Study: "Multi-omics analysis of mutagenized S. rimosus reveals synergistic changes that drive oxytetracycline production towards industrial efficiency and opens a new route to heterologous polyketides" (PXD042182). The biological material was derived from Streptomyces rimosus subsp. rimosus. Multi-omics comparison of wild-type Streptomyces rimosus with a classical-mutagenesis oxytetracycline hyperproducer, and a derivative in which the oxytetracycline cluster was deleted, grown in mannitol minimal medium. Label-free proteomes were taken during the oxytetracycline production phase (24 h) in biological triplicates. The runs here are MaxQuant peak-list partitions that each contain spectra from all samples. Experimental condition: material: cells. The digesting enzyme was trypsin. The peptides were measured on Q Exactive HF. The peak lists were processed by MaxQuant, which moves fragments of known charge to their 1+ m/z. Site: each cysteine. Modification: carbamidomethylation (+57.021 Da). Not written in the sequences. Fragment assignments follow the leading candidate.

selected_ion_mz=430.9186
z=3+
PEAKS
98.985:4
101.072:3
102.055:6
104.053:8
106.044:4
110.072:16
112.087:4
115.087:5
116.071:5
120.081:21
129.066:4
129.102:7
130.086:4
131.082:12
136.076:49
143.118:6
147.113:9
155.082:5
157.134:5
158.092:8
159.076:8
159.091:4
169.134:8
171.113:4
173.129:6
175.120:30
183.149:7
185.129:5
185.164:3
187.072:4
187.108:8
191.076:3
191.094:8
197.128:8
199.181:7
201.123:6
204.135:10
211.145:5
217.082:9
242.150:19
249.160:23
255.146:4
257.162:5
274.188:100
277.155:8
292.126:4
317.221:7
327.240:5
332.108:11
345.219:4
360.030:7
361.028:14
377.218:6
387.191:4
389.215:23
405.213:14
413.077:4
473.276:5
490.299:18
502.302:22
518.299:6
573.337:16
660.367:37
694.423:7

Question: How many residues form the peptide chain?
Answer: Number of residues: 12.

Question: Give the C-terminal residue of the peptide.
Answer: Arginine (R)

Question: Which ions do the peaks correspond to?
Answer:
mz,ion
101.072,int AG-CO
112.087,imm R-NH3
129.066,int AG
131.082,int SA-CO
136.076,imm Y
143.118,int GL-CO
157.134,int LA-CO
158.092,y1-NH3
159.076,int SA
171.113,int GL
173.129,int IS-CO
175.120,y1
185.129,int LA
201.123,int IS
242.150,int LAG
249.160,a2
257.162,y2-NH3
274.188,y2
277.155,b2
377.218,a4
387.191,int SALD
389.215,y3
405.213,b4
502.302,y4
518.299,b5
573.337,y5
660.367,y6

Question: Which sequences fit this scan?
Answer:
1) YLAGLISALDVR, probability 0.99

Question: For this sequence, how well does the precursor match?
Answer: Calculated m/z 430.9187 implies an error of -0.3 ppm.

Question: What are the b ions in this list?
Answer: b2, b4 and b5.

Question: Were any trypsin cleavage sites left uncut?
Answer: There are none.

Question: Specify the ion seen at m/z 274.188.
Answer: The annotation at m/z 274.188 is y2, which stands for the last 2 residues (VR), charge 1+.